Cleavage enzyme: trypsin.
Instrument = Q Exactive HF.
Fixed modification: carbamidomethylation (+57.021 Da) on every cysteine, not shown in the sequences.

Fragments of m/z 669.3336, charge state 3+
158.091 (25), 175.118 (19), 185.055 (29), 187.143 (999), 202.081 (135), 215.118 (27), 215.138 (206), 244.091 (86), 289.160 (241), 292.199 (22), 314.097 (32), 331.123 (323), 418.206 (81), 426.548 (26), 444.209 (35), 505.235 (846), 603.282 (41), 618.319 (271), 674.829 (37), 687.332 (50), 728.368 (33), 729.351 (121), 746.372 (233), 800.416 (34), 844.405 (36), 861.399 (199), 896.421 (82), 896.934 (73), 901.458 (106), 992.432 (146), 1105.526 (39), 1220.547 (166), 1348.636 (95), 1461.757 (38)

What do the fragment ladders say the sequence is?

The precursor at m/z 669.3336 with charge 3+ has a neutral mass of 2004.979 Da.

y ions read from the C-terminal end; the starting point is water plus a proton (19.018):
y1 175.118: +156.100 = R
y? 289.160: +114.042 = a mass that would fit N, or G + G
y? 418.206: +129.046 = E
y? 505.235: +87.029 = S
y? 618.319: +113.084 = L/I
y? 746.372: +128.053 = Q
y? 861.399: +115.027 = D
y? 992.432: +131.033 = M
y? 1105.526: +113.094 = L/I
y? 1220.547: +115.021 = D
y? 1348.636: +128.089 = K
Between the last y ion and the whole peptide (MH+): 657.35 = a gap of unknown composition

The steps fix <gap 657.35>KDLMDQLSE<gap 114.042>R, where a mass stands for residues that they leave open. L stands for leucine or isoleucine, which have the same mass.

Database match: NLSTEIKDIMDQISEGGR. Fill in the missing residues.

NLSTEI accounts for the 657.35 gap (calc. 657.333).
GG accounts for the 114.042 gap (calc. 114.043).
The peptide's calculated mass is 2004.979 Da.

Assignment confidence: 95%
Peak annotations: 175.118 (y1), 289.160 (y3), 418.206 (y4), 505.235 (y5), 618.319 (y6), 746.372 (y7), 861.399 (y8), 992.432 (y9), 1105.526 (y10), 1220.547 (y11), 1348.636 (y12), 674.829 (y12^2), 1461.757 (y13), 901.458 (b8), 158.091 (y1-17), 215.118 (y2-17), 728.368 (y7-18), 729.351 (y7-17), 244.091 (internal-DQ), 331.123 (internal-SEGG), 444.209 (internal-DQIS)